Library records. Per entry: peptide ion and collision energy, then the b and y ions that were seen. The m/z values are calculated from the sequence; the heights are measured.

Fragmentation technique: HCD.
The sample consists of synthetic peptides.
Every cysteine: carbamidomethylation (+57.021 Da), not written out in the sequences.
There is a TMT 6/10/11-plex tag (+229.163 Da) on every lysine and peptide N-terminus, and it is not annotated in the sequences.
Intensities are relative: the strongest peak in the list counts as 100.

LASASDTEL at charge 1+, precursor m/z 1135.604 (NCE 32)
343.254 62 <b1> | 362.192 1 <y3> | 414.291 64 <b2> | 501.323 58 <b3> | 572.361 45 <b4> | 659.393 24 <b5> | 774.419 100 <b6> | 793.357 1 <y8> |
875.467 24 <b7> | 1004.510 35 <b8>

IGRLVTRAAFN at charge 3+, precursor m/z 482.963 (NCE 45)
133.061 100 <y1> | 278.692 37 <b3^2> | 280.129 15 <y2> | 335.234 5 <b4^2> | 343.254 36 <b1> | 384.768 19 <b5^2> | 400.276 25 <b2> | 435.292 15 <b6^2> |
513.343 31 <b7^2> | 548.861 34 <b8^2> | 556.377 5 <b3> | 584.380 15 <b9^2> | 679.352 10 <y6> | 778.421 8 <y7> | 869.577 3 <b6> | 891.505 3 <y8>

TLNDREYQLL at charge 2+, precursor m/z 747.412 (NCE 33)
132.102 6 <y1> | 245.186 16 <y2> | 331.218 22 <b1> | 415.240 13 <b5^2> | 444.302 10 <b2> | 479.761 18 <b6^2> | 558.345 9 <b3> | 561.293 11 <b7^2> |
625.322 100 <b8^2> | 673.372 58 <b4> | 681.864 84 <b9^2> | 821.452 44 <y6> | 936.479 4 <y7> | 958.516 2 <b6> | 1050.521 8 <y8> | 1121.579 4 <b7> |
1163.605 14 <y9> | 1249.637 6 <b8>

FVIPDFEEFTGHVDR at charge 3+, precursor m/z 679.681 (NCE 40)
175.119 38 <y1> | 263.640 9 <y4^2> | 290.146 8 <y2> | 292.151 5 <y5^2> | 342.675 5 <y6^2> | 377.239 50 <b1> | 389.214 14 <y3> | 416.209 2 <y7^2> |
476.307 100 <b2> | 526.273 9 <y4> | 583.295 25 <y5> | 589.391 96 <b3> | 684.342 27 <y6> | 801.471 66 <b5> | 831.411 23 <y7> | 948.539 6 <b6> |
960.453 15 <y8> | 1077.582 4 <b7> | 1089.496 8 <y9> | 1206.624 2 <b8> | 1236.564 3 <y10> | 1351.591 2 <y11> | 1448.644 1 <y12>

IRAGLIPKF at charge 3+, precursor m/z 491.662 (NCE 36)
166.086 5 <y1> | 250.181 6 <b2^2> | 310.702 9 <y3^2> | 314.211 6 <b4^2> | 343.254 5 <b1> | 370.753 14 <b5^2> | 427.295 19 <b6^2> | 475.821 4 <b7^2> |
523.344 19 <y2> | 565.866 2 <y8^2> | 620.397 100 <y3> | 627.414 3 <b4> | 654.450 2 <b8^2> | 733.481 5 <y4> | 740.498 23 <b5> | 853.582 25 <b6> |
903.586 1 <y6> | 974.624 2 <y7>

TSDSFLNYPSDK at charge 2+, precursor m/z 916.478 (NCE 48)
331.218 28 <b1> | 376.276 59 <y1> | 418.250 13 <b2> | 491.303 7 <y2> | 533.277 100 <b3> | 578.335 6 <y3> | 620.309 46 <b4> | 675.387 22 <y4> |
767.377 27 <b5> | 838.451 3 <y5> | 880.461 8 <b6> | 994.504 7 <b7>

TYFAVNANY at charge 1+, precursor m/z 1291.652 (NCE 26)
296.124 2 <y2> | 331.218 19 <b1> | 481.204 2 <y4> | 494.281 38 <b2> | 641.350 60 <b3> | 712.387 100 <b4> | 811.455 90 <b5> | 925.498 49 <b6> |
996.535 37 <b7> | 1110.578 17 <b8>

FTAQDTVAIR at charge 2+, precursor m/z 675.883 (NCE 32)
175.119 74 <y1> | 288.203 5 <y2> | 359.240 5 <y3> | 377.239 34 <b1> | 458.309 5 <y4> | 478.286 18 <b2> | 487.767 16 <y9^2> | 549.323 15 <b3> |
559.356 100 <y5> | 674.383 12 <y6> | 677.382 15 <b4> | 792.409 93 <b5> | 802.442 12 <y7> | 873.479 26 <y8> | 893.457 33 <b6> | 974.527 57 <y9> |
992.525 28 <b7> | 1063.562 50 <b8> | 1176.646 25 <b9>